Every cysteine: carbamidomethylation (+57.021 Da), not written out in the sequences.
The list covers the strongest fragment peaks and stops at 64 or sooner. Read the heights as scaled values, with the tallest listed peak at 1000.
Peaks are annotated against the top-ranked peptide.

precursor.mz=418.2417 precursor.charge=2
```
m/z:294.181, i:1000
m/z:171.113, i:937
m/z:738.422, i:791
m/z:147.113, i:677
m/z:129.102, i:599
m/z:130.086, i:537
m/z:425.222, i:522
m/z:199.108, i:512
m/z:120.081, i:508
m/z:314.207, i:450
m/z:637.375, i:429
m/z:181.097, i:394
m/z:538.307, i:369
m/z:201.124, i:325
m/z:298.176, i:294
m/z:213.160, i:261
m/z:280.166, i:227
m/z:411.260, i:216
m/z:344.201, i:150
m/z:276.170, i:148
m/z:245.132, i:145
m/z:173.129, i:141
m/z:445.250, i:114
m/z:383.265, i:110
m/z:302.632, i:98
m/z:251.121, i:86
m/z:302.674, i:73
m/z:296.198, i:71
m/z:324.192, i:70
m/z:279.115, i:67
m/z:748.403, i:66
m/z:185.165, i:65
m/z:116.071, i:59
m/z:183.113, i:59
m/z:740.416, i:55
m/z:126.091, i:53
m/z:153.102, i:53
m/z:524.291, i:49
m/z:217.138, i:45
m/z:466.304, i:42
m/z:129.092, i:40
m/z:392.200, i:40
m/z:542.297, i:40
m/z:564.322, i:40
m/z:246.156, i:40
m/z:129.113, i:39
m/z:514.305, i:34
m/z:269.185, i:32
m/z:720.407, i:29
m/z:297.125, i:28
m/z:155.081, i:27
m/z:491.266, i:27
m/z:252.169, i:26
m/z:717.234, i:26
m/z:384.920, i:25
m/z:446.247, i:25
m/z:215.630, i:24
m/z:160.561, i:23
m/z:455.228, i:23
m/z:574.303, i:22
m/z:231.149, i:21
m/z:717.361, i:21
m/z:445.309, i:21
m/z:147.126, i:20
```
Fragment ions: [(147.11, "y1+"), (294.18, "y2+"), (425.22, "y3+"), (538.31, "y4+"), (637.38, "y5+"), (738.42, "y6+"), (199.11, "b2+"), (298.18, "b3+"), (411.26, "b4+"), (542.30, "b5+"), (129.10, "y1-H2O+"), (130.09, "y1-NH3+"), (276.17, "y2-H2O+"), (720.41, "y6-H2O+"), (181.10, "b2-H2O+"), (280.17, "b3-H2O+"), (524.29, "b5-H2O+"), (171.11, "a2+"), (383.27, "a4+"), (514.31, "a5+"), (173.13, "int. TV-CO"), (183.11, "int. TV-H2O"), (185.17, "int. VL-CO"), (201.12, "int. TV"), (213.16, "int. VL"), (217.14, "int. LM-CO"), (245.13, "int. LM"), (251.12, "int. MF-CO"), (279.12, "int. MF"), (296.20, "int. TVL-H2O"), (314.21, "int. TVL"), (344.20, "int. VLM"), (392.20, "int. LMF"), (445.25, "int. TVLM"), (491.27, "int. VLMF"), (120.08, "Imm-F")]
Top hit: PTVLMFK, probability 99%
PTMs: none; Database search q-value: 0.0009; Protein match: Thioredoxin domain-containing protein (LOC100844323, I1ITT3); Location: 148-154; Organism: Brachypodium distachyon; Measured neutral mass: 834.469 Da

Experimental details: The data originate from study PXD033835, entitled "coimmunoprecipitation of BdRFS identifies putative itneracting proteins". Biological source: Brachypodium distachyon. Sample details: material: leaf; health: healthy; extract: co-immunoprecipitation eluate, in-gel trypsin digest. Proteins were digested with trypsin. The instrument in this experiment was Q Exactive HF; ions were fragmented by HCD.